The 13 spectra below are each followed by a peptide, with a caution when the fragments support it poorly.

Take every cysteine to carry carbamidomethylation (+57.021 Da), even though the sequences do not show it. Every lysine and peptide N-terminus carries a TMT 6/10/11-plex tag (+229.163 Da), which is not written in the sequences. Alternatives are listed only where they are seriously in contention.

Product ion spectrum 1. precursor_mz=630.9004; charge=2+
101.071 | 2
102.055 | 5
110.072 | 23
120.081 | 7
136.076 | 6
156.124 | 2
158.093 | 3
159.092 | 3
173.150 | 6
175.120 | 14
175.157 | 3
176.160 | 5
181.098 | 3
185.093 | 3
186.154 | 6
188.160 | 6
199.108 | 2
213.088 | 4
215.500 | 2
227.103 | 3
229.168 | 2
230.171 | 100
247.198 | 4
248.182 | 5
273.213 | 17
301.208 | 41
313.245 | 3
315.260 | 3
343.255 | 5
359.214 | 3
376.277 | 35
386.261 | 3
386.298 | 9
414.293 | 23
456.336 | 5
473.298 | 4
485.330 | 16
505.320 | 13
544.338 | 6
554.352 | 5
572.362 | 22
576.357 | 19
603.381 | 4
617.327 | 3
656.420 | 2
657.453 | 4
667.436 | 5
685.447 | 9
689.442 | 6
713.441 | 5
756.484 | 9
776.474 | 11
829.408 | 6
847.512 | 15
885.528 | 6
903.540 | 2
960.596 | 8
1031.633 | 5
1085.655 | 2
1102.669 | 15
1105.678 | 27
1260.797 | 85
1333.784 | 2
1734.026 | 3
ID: AIASIAEK
Reliability: 0.99
Peak labels:
m/z 102.055: Imm-E
m/z 230.171: tag ion
m/z 273.213: a1
m/z 301.208: b1
m/z 376.277: y1
m/z 386.298: a2
m/z 414.293: b2
m/z 485.330: b3
m/z 505.320: y2
m/z 554.352: b4-H2O
m/z 572.362: b4
m/z 576.357: y3
m/z 657.453: a5
m/z 667.436: b5-H2O
m/z 685.447: b5
m/z 689.442: y4
m/z 756.484: b6
m/z 776.474: y5
m/z 847.512: y6
m/z 885.528: b7
m/z 960.596: y7
m/z 1260.797: precursor

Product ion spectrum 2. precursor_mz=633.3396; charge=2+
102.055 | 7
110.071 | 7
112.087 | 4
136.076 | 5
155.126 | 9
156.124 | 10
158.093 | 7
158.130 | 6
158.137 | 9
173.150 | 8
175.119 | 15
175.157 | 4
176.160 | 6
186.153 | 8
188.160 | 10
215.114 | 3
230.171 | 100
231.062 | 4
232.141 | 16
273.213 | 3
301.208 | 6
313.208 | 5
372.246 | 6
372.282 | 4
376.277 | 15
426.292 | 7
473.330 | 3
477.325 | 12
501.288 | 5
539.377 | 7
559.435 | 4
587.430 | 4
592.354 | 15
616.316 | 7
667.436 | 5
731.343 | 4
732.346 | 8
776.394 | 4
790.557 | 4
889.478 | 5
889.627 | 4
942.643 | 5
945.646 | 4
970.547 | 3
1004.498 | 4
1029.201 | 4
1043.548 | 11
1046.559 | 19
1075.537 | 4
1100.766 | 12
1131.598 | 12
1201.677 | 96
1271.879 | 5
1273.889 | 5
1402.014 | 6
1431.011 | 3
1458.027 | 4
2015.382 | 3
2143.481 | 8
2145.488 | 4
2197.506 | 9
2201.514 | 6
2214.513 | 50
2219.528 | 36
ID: M(ox)LLQSSEGR
Reliability: 0.90
Peak labels:
m/z 102.055: Imm-E
m/z 112.087: Imm-R-NH3
m/z 158.093: y1-NH3
m/z 175.119: y1
m/z 215.114: y2-NH3
m/z 230.171: tag ion
m/z 232.141: y2
m/z 426.292: b2-CH4SO
m/z 539.377: b3-CH4SO
m/z 667.436: b4-CH4SO
m/z 776.394: y7
m/z 889.478: y8
m/z 970.547: b7-CH4SO

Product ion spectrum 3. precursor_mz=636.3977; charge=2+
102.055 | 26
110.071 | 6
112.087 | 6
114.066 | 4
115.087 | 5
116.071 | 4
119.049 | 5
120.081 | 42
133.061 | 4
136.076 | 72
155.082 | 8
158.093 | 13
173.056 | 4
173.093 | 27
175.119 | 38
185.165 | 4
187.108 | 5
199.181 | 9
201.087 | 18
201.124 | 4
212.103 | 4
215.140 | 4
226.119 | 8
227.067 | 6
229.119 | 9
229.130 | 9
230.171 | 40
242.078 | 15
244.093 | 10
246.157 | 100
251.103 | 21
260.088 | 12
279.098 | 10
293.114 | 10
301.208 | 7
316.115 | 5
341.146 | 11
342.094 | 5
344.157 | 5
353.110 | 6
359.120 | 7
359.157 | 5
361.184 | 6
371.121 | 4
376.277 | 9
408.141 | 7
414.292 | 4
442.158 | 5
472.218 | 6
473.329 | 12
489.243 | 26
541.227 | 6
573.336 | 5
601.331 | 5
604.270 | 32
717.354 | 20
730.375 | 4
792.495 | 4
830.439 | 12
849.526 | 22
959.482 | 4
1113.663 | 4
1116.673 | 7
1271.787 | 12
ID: AIITALGVER
Reliability: 0.65
Peak labels:
m/z 102.055: Imm-E
m/z 112.087: Imm-R-NH3
m/z 158.093: y1-NH3
m/z 175.119: y1
m/z 230.171: tag ion
m/z 301.208: b1
m/z 414.292: b2
m/z 573.336: y5
m/z 1271.787: precursor

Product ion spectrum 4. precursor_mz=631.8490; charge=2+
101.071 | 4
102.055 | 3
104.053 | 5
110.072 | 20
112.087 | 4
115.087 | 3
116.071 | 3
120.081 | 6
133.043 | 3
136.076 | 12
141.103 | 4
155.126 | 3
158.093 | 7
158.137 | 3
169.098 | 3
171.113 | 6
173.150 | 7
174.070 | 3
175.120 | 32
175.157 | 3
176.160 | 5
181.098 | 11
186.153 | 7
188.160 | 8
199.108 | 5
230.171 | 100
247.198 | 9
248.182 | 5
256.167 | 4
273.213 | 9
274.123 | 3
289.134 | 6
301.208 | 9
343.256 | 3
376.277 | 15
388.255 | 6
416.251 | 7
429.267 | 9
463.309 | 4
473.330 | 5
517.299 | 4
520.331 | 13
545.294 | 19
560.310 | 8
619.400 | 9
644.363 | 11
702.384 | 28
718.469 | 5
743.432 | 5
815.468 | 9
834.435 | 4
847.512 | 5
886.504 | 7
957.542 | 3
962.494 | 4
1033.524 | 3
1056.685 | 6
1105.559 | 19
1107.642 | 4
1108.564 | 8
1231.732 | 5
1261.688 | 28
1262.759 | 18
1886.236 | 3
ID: AQMAALAAMR
Reliability: 0.99
Peak labels:
m/z 101.071: Imm-Q
m/z 104.053: Imm-M
m/z 112.087: Imm-R-NH3
m/z 158.093: y1-NH3
m/z 175.120: y1
m/z 230.171: tag ion
m/z 256.167: internal-AAL
m/z 273.213: a1
m/z 274.123: internal-MAA
m/z 289.134: y2-NH3
m/z 301.208: b1
m/z 429.267: b2
m/z 560.310: b3
m/z 702.384: b5
m/z 815.468: b6
m/z 834.435: y8
m/z 886.504: b7
m/z 957.542: b8
m/z 962.494: y9

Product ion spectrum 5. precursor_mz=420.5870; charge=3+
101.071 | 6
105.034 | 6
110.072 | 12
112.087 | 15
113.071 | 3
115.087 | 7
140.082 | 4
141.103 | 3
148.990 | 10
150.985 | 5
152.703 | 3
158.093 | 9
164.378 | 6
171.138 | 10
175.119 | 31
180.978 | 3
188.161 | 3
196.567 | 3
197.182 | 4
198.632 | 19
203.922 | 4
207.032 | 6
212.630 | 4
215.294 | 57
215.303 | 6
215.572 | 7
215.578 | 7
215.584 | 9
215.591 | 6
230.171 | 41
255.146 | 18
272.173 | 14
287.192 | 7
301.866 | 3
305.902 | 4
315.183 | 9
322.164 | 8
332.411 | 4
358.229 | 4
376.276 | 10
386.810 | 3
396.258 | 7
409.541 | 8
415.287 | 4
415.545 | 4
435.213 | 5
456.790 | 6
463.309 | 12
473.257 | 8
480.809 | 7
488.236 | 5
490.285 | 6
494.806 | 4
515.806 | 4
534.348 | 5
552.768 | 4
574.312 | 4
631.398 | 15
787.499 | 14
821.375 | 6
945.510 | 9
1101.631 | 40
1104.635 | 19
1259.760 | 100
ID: QDRPASK
Reliability: 0.90
Peak labels:
m/z 101.071: Imm-Q
m/z 112.087: Imm-R-NH3
m/z 230.171: tag ion
m/z 315.183: b3^2+
m/z 358.229: b1
m/z 376.276: y1
m/z 463.309: y2
m/z 473.257: b2
m/z 534.348: y3
m/z 631.398: y4
m/z 787.499: y5

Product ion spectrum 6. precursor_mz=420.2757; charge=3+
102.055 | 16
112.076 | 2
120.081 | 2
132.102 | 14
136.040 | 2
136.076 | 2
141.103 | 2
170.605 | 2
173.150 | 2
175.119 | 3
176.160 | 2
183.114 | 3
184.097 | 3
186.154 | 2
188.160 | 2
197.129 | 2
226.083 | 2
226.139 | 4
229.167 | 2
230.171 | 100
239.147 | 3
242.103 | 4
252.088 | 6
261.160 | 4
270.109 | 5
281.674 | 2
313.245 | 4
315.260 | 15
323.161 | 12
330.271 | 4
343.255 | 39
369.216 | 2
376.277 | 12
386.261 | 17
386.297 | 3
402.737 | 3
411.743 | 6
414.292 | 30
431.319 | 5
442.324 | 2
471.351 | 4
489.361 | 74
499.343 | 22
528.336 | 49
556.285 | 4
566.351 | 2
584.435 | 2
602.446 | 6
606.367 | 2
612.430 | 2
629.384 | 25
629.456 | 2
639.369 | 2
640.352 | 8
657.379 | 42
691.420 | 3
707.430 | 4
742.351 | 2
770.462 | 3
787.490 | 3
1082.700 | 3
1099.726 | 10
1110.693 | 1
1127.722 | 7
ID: IANELKL
Reliability: 0.75
Alternative assignments: LANEIKL (0.25)
These differ only by I and L, which have the same mass.
Peak labels, taking the likeliest candidate:
m/z 102.055: Imm-E
m/z 132.102: y1
m/z 230.171: tag ion
m/z 315.260: a1
m/z 343.255: b1
m/z 386.297: a2
m/z 414.292: b2
m/z 471.351: y2-H2O
m/z 489.361: y2
m/z 528.336: b3
m/z 584.435: y3-H2O
m/z 602.446: y3
m/z 629.384: a4
m/z 639.369: b4-H2O
m/z 640.352: b4-NH3
m/z 657.379: b4
m/z 770.462: b5
m/z 1099.726: a6
m/z 1110.693: b6-NH3
m/z 1127.722: b6

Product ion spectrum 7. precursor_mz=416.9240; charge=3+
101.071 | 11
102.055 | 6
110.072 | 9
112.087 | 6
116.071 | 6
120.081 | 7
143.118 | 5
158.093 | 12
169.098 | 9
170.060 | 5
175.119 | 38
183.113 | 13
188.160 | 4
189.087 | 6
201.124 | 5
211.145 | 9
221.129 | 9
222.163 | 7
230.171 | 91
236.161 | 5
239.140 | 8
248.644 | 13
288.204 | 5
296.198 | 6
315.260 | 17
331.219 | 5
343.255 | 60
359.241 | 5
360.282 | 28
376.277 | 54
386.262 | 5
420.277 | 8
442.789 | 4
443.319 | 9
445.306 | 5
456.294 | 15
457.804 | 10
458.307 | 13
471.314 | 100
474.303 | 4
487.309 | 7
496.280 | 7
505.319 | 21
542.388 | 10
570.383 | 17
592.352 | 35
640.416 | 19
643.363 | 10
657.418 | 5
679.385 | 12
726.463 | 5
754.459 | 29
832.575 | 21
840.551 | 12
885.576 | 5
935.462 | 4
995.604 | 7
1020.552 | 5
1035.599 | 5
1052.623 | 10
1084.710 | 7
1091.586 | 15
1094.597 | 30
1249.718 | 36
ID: IQVSSEK
Reliability: 0.99
Peak labels:
m/z 101.071: Imm-Q
m/z 102.055: Imm-E
m/z 230.171: tag ion
m/z 315.260: a1
m/z 343.255: b1
m/z 376.277: y1
m/z 443.319: a2
m/z 471.314: b2
m/z 487.309: y2-H2O
m/z 505.319: y2
m/z 542.388: a3
m/z 570.383: b3
m/z 592.352: y3
m/z 657.418: b4
m/z 679.385: y4

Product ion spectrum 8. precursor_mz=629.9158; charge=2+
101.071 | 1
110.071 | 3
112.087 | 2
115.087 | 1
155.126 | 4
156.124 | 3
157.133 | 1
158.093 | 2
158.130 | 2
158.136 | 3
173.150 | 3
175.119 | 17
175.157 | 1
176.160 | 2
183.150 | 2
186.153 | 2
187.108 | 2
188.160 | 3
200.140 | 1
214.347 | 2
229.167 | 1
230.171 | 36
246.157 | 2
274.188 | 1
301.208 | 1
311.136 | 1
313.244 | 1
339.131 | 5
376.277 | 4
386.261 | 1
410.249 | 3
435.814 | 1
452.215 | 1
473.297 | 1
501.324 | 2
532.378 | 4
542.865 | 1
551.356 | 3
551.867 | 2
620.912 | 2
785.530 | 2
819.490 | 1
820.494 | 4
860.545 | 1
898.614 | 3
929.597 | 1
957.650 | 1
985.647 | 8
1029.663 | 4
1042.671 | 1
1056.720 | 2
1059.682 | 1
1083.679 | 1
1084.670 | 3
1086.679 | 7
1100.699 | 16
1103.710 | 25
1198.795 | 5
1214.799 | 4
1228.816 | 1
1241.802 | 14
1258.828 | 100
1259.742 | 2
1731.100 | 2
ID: PKTISVR
Reliability: 0.90
Peak labels:
m/z 112.087: Imm-R-NH3
m/z 158.093: y1-NH3
m/z 175.119: y1
m/z 230.171: tag ion
m/z 274.188: y2
m/z 542.865: b6^2+
m/z 620.912: precursor-H2O^2+
m/z 785.530: b3
m/z 898.614: b4
m/z 957.650: a5
m/z 985.647: b5
m/z 1258.828: precursor

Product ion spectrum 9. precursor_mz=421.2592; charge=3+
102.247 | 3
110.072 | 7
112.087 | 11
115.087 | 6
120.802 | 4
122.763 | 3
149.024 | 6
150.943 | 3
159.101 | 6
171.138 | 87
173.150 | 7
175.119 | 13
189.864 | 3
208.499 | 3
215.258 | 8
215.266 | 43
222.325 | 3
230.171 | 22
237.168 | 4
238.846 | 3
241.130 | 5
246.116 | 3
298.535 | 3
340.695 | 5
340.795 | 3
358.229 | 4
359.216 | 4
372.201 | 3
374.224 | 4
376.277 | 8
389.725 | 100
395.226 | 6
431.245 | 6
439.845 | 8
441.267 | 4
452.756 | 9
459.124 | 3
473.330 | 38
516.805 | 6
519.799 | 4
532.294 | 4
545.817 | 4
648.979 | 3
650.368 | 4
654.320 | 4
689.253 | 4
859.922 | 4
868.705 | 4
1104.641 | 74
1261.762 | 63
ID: GSGTTRPK
Reliability: 0.90
Peak labels:
m/z 112.087: Imm-R-NH3
m/z 230.171: tag ion
m/z 237.168: y2^2+
m/z 374.224: b2
m/z 376.277: y1
m/z 395.226: b6^2+
m/z 431.245: b3
m/z 473.330: y2
m/z 532.294: b4
m/z 1261.762: precursor

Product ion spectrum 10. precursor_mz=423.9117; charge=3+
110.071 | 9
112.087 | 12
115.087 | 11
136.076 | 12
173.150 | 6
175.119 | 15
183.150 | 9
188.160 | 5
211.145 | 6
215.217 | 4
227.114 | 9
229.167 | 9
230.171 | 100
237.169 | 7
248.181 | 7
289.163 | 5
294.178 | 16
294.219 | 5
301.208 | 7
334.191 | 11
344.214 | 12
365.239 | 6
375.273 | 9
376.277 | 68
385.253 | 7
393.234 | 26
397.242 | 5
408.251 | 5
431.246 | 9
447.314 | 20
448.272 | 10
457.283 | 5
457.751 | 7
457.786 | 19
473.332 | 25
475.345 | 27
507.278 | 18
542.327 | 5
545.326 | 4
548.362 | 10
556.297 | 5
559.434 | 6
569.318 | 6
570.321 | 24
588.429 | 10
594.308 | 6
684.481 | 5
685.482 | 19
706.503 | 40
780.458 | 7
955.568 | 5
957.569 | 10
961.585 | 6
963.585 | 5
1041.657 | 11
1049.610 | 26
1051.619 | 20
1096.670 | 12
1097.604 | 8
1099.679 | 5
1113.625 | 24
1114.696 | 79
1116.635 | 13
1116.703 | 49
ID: YNSQTAK
Reliability: 0.98
Peak labels:
m/z 136.076: Imm-Y
m/z 230.171: tag ion
m/z 365.239: a1
m/z 376.277: y1
m/z 393.234: b1
m/z 447.314: y2
m/z 507.278: b2
m/z 548.362: y3
m/z 594.308: b3

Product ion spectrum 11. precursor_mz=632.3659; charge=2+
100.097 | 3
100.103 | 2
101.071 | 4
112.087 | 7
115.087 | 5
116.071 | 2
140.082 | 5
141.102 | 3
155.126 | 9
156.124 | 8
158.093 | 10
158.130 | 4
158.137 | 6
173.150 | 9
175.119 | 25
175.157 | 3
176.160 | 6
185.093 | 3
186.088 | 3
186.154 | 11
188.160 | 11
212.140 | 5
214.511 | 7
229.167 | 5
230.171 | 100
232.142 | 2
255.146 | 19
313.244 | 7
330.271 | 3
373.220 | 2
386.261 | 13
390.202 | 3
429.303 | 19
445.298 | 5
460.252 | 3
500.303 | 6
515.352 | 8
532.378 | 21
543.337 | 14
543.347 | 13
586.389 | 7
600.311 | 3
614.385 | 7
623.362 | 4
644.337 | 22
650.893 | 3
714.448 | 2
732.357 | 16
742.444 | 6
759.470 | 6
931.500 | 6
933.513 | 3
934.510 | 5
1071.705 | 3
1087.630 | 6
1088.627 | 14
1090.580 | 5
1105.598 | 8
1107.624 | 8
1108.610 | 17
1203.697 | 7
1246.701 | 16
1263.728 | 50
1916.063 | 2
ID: CGGIDKR
Reliability: 0.90
Peak labels:
m/z 112.087: Imm-R-NH3
m/z 158.093: y1-NH3
m/z 175.119: y1
m/z 230.171: tag ion
m/z 390.202: b1
m/z 515.352: y2-NH3
m/z 532.378: y2
m/z 623.362: precursor-H2O^2+
m/z 732.357: b5
m/z 1263.728: precursor

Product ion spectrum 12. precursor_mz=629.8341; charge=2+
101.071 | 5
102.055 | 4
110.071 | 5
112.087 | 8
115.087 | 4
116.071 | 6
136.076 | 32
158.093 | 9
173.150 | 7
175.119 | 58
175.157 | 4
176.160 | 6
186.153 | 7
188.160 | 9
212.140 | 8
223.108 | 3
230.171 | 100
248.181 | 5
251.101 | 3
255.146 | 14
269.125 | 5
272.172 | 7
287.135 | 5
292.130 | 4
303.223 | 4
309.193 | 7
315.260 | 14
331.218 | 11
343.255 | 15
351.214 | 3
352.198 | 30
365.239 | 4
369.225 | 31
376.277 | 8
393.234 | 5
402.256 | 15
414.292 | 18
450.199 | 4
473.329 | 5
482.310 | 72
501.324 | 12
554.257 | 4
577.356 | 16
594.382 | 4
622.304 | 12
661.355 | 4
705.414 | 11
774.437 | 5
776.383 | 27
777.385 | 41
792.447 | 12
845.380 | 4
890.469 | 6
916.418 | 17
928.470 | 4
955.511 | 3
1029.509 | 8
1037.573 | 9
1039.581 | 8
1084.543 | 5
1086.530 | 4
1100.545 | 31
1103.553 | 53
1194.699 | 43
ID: IAYQSYER
Reliability: 0.99
Peak labels:
m/z 101.071: Imm-Q
m/z 102.055: Imm-E
m/z 112.087: Imm-R-NH3
m/z 136.076: Imm-Y
m/z 158.093: y1-NH3
m/z 175.119: y1
m/z 230.171: tag ion
m/z 287.135: y2-NH3
m/z 315.260: a1
m/z 343.255: b1
m/z 414.292: b2
m/z 450.199: y3-NH3
m/z 554.257: y4
m/z 577.356: b3
m/z 705.414: b4
m/z 774.437: b5-H2O
m/z 792.447: b5
m/z 845.380: y6
m/z 916.418: y7
m/z 955.511: b6

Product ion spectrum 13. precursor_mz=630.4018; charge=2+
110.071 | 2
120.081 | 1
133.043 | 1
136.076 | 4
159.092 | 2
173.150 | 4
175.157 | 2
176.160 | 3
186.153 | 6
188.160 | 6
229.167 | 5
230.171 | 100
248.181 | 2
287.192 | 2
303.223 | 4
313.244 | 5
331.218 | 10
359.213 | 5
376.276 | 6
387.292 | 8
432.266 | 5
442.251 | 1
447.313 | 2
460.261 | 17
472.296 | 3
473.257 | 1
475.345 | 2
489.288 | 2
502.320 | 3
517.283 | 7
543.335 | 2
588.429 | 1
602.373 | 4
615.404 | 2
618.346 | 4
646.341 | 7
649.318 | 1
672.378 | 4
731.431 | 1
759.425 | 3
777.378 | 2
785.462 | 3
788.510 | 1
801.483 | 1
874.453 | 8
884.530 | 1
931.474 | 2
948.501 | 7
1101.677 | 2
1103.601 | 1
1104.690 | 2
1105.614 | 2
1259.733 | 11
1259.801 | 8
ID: ELAELVK
Reliability: 0.90
Peak labels:
m/z 230.171: tag ion
m/z 331.218: a1
m/z 359.213: b1
m/z 376.276: y1
m/z 472.296: b2
m/z 475.345: y2
m/z 543.335: b3
m/z 588.429: y3
m/z 672.378: b4
m/z 785.462: b5
m/z 788.510: y5
m/z 884.530: b6
m/z 1259.801: precursor

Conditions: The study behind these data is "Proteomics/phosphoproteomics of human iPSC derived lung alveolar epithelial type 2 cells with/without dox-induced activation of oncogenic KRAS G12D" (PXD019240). This one is from Homo sapiens. Cleavage enzyme: trypsin. Which instrument? Q Exactive HF-X. These are deconvoluted peaks, so an ion of higher charge, the precursor included, can appear at its 1+ m/z.